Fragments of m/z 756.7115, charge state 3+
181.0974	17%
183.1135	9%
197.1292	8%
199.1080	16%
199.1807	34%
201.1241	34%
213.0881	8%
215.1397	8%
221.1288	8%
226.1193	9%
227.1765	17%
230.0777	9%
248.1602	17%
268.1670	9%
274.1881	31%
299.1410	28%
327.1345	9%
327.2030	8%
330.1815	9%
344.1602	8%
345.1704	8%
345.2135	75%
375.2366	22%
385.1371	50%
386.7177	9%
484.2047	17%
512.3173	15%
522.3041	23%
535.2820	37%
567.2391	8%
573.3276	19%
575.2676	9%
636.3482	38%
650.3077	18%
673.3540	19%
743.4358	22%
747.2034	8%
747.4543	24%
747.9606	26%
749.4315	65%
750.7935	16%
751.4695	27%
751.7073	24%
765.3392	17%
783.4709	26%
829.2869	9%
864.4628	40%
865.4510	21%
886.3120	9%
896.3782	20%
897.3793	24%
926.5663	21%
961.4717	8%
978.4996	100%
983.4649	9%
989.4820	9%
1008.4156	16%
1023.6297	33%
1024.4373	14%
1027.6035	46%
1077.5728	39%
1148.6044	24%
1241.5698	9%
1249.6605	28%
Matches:
* VTFSTPDGDVTAVNDLNFSLR, probability 99%
Formula: C99H154N26O35
Theoretical neutral mass: 2267.1070 Da
Cleavages seen: 10 of 20
Neutral mass: 2267.113 Da
Interpreted peaks:
mz,ion
375.2366,y3
522.3041,y4
636.3482,y5
749.4315,y6
864.4628,y7
978.4996,y8
1077.5728,y9
1148.6044,y10
1249.6605,y11
201.1241,b2
961.4717,y8-NH3
183.1135,b2-H2O
330.1815,b3-H2O
385.1371,int PDGD
484.2047,int PDGDV

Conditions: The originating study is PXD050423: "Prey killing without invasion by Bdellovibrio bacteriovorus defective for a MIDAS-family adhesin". Conditions of this sample: organism: Escherichia coli prey with Bdellovibrio bacteriovorus predator; strain: B. bacteriovorus HD100 Δbd0875 on E. coli S17-1; material: empty bdelloplasts enriched by Percoll gradient; genotype: predator deletion of bd0875 (MIDAS adhesin). The protease used was trypsin. Spectra from Q Exactive, fragmentation method HCD.